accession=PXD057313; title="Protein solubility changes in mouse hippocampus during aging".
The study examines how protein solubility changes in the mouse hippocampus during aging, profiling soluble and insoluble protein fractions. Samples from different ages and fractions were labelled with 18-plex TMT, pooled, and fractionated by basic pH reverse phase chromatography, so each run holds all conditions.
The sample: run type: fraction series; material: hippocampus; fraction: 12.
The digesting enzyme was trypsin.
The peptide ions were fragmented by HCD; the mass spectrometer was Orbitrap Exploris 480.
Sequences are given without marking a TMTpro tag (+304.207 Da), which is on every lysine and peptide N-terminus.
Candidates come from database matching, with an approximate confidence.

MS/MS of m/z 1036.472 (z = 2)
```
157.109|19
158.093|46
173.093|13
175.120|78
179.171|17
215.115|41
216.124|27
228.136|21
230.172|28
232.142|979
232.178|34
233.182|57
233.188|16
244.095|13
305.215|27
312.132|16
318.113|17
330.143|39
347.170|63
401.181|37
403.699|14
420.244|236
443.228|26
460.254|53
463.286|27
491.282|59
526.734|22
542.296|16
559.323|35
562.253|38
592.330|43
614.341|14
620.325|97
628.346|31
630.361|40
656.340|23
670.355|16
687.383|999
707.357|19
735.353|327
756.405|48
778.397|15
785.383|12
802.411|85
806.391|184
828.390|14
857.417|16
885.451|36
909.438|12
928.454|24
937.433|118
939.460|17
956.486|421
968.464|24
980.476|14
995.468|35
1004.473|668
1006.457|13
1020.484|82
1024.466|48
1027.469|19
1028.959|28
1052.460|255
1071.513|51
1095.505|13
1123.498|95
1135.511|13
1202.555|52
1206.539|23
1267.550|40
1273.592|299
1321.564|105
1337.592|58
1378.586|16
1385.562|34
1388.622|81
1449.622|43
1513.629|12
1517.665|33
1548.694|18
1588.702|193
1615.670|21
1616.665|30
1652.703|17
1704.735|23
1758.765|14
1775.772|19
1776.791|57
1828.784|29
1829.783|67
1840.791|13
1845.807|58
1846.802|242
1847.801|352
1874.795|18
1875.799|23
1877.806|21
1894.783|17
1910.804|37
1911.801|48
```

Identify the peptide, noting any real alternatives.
{"DAEDAMDAM(+15.99)DGAVLDGR": "99%"}

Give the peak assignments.
157.109 is y1-H2O | 158.093 is y1-NH3 | 175.120 is y1 | 215.115 is y2-NH3 | 228.136 is internal-GAV | 232.142 is y2 | 244.095 is internal-DGA | 305.215 is cleaved tag | 318.113 is internal-DAM | 330.143 is y3-NH3 | 347.170 is y3 | 420.244 is b1 | 443.228 is y4-NH3 | 460.254 is y4 | 463.286 is a2 | 491.282 is b2 | 542.296 is y5-NH3 | 559.323 is y5 | 592.330 is a3 | 620.325 is b3 | 630.361 is y6 | 670.355 is y7-NH3 | 687.383 is y7 | 707.357 is a4 | 735.353 is b4 | 778.397 is a5 | 785.383 is y8-NH3 | 802.411 is y8 | 806.391 is b5 | 885.451 is y9-CH4SO | 909.438 is a6 | 937.433 is b6 | 956.486 is y10-CH4SO | 1004.473 is parent-CH4SO^2 | 1020.484 is y10 | 1024.466 is a7 | 1027.469 is parent-H2O^2 | 1052.460 is b7 | 1071.513 is y11-CH4SO | 1095.505 is a8 | 1123.498 is b8 | 1135.511 is y11 | 1202.555 is y12-CH4SO | 1206.539 is b9-CH4SO | 1273.592 is y13-CH4SO | 1321.564 is b10-CH4SO | 1337.592 is y13 | 1378.586 is b11-CH4SO | 1385.562 is b10 | 1388.622 is y14-CH4SO | 1449.622 is b12-CH4SO | 1513.629 is b12 | 1517.665 is y15-CH4SO | 1548.694 is b13-CH4SO | 1588.702 is y16-CH4SO | 1652.703 is y16 | 1840.791 is b15

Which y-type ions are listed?
y1, y2, y3, y4, y5, y6, y7, y8, y10, y11, y13 and y16.